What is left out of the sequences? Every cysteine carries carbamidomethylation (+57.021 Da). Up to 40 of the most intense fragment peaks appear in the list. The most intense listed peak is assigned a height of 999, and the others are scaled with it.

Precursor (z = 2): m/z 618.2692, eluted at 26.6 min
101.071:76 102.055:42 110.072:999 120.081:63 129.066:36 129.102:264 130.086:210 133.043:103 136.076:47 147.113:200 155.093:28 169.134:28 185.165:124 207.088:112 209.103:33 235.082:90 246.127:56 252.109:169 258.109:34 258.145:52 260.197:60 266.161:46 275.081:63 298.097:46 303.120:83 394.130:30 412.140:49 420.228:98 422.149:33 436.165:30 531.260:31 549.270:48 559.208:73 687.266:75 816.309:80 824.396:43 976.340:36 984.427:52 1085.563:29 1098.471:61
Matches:
1) HNCFQECLK | confident
Mass error: +1.2 ppm | Matched intensity: 81% | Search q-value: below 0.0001 | Order taken from the database: none
Fragment ions: Q immonium = 101.071, E immonium = 102.055, H immonium = 110.072, F immonium = 120.081, y1-H2O = 129.102, y1-NH3 = 130.086, C(cam) immonium = 133.043, y1 = 147.113, b2-NH3 = 235.082, b2 = 252.109, internal-QE = 258.109, y2 = 260.197, internal-NC = 275.081, b3-H2O = 394.130, b3 = 412.140, y3 = 420.228, internal-NCF = 422.149, internal-CFQ = 436.165, y4-H2O = 531.260, y4 = 549.270, b4 = 559.208, b5 = 687.266, b6 = 816.309, y6 = 824.396, b7 = 976.340, y7 = 984.427, y8 = 1098.471

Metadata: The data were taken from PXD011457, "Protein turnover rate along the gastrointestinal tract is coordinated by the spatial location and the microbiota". The sample derives from Mus musculus. Conditions of this sample: fraction: SAX fraction pH 11. Proteolysis was carried out with trypsin. Peptides were fragmented with HCD.